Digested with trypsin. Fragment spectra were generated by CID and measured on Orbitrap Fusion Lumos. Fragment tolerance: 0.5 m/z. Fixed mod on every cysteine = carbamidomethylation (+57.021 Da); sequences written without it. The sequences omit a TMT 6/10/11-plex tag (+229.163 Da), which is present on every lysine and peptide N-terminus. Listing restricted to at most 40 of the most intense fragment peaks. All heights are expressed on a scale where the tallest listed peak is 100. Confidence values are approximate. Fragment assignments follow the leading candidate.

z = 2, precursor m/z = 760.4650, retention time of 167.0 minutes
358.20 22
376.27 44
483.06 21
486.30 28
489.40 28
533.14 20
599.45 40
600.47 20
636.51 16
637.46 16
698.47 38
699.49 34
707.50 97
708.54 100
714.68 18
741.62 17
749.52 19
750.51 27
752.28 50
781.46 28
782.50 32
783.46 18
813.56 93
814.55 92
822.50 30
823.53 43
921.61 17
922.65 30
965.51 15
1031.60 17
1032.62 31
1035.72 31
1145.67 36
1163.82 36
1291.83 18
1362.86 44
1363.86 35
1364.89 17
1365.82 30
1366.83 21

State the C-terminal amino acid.
That is lysine (K).

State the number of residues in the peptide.
A total of 9 residues.

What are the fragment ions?
mz,ion
358.20,b1
376.27,y1
486.30,b2
489.40,y2
599.45,b3
600.47,b3 isotope
636.51,y3
698.47,b4
707.50,y4
813.56,b5
822.50,y5
921.61,y6
1031.60,b7

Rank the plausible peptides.
QQLVDAFLK (99%)

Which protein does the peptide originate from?
Fanconi-associated nuclease 1 (FAN1, Q9Y2M0), residues 494 to 502.

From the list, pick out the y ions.
y1, y2, y3, y4, y5 and y6.

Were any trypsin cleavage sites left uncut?
Missed sites: 0.